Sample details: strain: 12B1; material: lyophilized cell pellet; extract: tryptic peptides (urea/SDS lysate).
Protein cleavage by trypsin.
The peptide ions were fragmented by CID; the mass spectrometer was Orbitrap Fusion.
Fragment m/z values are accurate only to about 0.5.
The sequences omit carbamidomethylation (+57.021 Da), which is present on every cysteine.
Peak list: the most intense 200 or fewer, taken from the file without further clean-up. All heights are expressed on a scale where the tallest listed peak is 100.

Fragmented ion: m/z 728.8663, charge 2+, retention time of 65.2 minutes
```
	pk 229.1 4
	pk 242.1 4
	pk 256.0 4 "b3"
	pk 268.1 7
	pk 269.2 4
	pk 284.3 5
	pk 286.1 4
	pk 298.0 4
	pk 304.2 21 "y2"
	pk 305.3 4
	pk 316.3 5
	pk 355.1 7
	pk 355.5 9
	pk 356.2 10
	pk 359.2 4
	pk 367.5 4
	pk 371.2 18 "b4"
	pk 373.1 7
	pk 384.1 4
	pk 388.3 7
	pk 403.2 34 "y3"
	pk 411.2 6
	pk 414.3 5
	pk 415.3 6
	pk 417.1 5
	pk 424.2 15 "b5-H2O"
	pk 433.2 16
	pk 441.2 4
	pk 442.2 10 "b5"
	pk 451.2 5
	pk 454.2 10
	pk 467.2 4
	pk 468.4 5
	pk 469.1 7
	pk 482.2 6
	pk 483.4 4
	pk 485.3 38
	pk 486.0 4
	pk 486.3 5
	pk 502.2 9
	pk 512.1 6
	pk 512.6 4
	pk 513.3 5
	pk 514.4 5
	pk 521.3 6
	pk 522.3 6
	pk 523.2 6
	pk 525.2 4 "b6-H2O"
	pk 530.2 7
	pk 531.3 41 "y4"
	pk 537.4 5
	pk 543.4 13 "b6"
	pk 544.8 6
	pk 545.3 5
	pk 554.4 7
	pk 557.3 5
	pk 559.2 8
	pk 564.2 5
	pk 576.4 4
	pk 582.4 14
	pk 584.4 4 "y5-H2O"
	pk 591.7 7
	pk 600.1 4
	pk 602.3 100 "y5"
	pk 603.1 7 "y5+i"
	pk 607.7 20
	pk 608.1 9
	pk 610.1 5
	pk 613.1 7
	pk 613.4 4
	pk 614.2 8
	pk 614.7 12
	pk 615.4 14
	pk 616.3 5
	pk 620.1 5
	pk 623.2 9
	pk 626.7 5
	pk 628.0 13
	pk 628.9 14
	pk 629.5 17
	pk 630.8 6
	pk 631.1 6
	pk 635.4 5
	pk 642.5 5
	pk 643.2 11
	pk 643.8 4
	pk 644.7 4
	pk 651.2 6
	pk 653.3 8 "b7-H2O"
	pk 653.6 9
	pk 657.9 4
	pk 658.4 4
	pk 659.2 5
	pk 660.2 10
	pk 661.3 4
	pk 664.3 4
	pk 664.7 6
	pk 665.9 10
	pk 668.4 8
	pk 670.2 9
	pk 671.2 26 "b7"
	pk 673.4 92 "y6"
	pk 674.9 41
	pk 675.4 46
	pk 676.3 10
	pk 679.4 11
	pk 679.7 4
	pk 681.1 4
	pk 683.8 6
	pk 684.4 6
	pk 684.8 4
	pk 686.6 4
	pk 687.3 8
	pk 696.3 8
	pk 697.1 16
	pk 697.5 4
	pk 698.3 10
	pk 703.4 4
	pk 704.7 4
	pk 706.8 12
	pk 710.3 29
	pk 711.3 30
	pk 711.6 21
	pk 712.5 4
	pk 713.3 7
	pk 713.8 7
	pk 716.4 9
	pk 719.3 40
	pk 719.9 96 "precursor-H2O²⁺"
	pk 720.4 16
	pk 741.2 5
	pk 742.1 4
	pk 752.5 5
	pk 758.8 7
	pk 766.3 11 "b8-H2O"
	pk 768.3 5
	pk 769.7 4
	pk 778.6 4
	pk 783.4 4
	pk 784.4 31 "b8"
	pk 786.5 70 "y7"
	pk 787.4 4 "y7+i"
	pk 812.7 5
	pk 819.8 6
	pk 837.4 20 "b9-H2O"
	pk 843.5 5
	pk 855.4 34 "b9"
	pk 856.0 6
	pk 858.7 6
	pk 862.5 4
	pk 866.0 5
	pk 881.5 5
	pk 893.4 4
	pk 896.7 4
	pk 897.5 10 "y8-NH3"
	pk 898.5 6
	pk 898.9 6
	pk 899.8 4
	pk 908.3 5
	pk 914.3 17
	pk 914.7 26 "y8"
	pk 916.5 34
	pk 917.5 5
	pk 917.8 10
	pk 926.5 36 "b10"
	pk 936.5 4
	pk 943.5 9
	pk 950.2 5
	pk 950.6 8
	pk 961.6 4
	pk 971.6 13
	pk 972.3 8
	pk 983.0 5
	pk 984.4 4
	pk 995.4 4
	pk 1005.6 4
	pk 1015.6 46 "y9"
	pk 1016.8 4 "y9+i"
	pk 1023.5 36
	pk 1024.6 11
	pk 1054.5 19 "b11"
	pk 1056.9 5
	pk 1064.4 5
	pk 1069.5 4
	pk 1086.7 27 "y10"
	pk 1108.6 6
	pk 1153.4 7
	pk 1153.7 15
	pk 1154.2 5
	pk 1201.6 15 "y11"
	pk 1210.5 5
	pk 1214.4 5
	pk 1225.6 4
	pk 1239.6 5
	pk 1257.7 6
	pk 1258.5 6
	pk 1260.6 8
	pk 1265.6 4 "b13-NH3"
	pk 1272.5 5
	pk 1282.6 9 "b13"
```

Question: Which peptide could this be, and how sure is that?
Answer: {"SPADATQLAAQVER": "firm, 99%"}

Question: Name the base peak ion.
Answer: The identity of the m/z 602.3 peak is y5: the last 5 residues (AQVER), charge 1+.